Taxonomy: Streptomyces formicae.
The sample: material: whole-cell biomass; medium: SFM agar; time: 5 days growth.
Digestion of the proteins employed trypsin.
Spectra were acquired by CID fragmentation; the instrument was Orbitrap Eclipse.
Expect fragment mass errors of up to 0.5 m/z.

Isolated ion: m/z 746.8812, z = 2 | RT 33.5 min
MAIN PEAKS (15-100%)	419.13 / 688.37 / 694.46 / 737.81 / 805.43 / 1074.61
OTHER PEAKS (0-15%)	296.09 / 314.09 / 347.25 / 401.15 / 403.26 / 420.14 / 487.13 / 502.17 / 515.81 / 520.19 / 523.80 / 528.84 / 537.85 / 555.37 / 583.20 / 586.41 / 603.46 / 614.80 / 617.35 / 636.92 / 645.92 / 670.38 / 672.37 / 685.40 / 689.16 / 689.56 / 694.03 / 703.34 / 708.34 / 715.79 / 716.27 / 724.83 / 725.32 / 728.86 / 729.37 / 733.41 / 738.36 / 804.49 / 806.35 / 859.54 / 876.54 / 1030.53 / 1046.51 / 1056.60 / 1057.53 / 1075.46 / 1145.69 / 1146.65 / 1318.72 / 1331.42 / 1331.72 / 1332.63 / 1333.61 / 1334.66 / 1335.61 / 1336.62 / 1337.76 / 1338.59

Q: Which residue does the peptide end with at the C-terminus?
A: That is serine (S).

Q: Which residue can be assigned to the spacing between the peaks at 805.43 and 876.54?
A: The gap amounts to 71.11; the matching residue is alanine (A) at residue mass 71.04.

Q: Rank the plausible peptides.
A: [TMTpro]-RAASDAPTPTDS
Assignment confidence: confident, 99%
Competing matches: nothing close

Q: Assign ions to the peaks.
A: 419.13 -> y4 | 420.14 -> y4 M+1 | 537.85 -> b8^2+ | 617.35 -> y6 | 636.92 -> b10^2+ | 688.37 -> y7 | 694.46 -> b11^2+ | 737.81 -> p-H2O^2+ | 805.43 -> b5 | 806.35 -> b5 M+1 | 876.54 -> b6 | 1056.60 -> b8-H2O | 1057.53 -> b8-NH3 | 1074.61 -> b8 | 1075.46 -> b8 M+1

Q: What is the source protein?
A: Htaa domain-containing protein (KY5_2269c, A0A291Q726), residues 474 to 485.